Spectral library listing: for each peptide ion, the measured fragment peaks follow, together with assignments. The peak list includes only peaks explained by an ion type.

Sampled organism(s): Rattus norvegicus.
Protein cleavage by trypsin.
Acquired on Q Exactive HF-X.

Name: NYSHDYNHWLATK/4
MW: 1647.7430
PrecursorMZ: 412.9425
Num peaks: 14
230.150 27 y2-H2O
248.160 100 y2
250.120 23 a2
261.090 16 b2-NH3
301.190 15 y3-H2O
319.200 87 y3
378.210 24 y6^2
428.870 20 y10^3
432.280 71 y4
457.890 51 y11^3
574.280 35 y9^2
617.230 29 b5
618.360 50 y5
642.810 18 y10^2
Confidence in the match: secure, 99%